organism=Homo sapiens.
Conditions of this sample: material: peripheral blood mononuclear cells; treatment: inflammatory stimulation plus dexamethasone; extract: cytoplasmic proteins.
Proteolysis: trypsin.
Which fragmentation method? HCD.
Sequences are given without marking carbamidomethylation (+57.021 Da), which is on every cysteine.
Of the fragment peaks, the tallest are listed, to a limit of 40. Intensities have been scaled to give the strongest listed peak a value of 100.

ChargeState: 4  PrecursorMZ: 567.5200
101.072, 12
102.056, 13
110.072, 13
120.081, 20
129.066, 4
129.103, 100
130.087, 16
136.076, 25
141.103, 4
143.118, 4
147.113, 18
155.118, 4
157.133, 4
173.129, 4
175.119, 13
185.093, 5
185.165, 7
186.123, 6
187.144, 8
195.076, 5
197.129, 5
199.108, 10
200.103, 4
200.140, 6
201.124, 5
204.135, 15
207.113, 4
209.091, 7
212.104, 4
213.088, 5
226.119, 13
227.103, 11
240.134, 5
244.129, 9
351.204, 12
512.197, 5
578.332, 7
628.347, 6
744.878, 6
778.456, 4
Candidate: KDPEGCDKSDDKNTVNLFGK
Reliability: 0.90
Could also be: none
Theoretical neutral mass: 2266.0536 Da
Precursor error: -1.2 ppm
Intensity explained: 56%
Bond coverage: 5 of 19
Organism: Homo sapiens
Marked peaks: 102.056: imm E | 120.081: imm F | 129.103: y1-H2O | 130.087: y1-NH3 | 147.113: y1 | 186.123: y2-H2O | 204.135: y2 | 226.119: b2-H2O | 227.103: b2-NH3 | 244.129: b2 | 351.204: y3 | 578.332: y5